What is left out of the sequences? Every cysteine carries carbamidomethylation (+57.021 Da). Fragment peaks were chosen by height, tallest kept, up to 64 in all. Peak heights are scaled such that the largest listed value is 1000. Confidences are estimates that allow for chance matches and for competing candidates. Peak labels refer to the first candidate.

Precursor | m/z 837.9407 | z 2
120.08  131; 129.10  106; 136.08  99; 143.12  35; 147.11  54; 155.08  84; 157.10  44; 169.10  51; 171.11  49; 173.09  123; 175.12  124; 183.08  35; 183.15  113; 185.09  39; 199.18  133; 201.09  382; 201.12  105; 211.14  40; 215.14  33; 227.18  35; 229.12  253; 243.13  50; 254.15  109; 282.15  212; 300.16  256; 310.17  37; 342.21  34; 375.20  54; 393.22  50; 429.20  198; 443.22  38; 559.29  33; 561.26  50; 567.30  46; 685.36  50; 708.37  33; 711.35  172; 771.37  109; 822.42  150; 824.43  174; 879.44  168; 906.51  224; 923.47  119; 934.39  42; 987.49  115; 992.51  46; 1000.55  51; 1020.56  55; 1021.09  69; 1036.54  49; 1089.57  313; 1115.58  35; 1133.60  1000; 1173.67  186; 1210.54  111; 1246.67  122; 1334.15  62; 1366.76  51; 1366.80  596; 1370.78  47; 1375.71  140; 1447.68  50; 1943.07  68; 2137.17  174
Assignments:
* 147.11 = y1 +K
* 310.17 = y2 +Y
* 685.36 = y5 +FDL
* 822.42 = y6 +H
* 923.47 = y7 +T
* 1036.54 = y8 +L
* 1133.60 = y9 +P
* 567.30 = y9^2+
* 1246.67 = y10 +L
* 1375.71 = y11 +E
* 201.09 = b2 +EA
* 300.16 = b3 +V
* 429.20 = b4 +E
* 129.10 = y1-H2O
* 1115.58 = y9-H2O
* 183.08 = b2-H2O
* 282.15 = b3-H2O
* 173.09 = a2
* 143.12 = internal AV-CO
* 171.11 = internal AV
* 183.15 = internal LP-CO
* 201.12 = internal VE-CO
* 211.14 = internal LP
* 215.14 = internal LT
* 229.12 = internal VE
* 243.13 = internal EL
* 711.35 = internal PLTHFD
* 120.08 = imm F
* 136.08 = imm Y
Peptide call: EAVELPLTHFDLYK
Confidence: almost certain, 99%
Modified residues: none
Calculated monoisotopic mass: 1673.8665 Da
Mass error: +0.2 ppm
Intensity explained: 54%
Backbone bonds with an ion: 10 of 13
Neutral mass: 1673.867 Da
Residues whose order the peaks leave open: E1-A2, F10-L12

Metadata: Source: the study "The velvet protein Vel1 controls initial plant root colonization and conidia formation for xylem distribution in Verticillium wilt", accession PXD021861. Sample source (organism): Verticillium dahliae JR2. The sample was digested using trypsin. MS used: Q Exactive HF. The software merged each recognised isotope cluster into one peak at charge 1.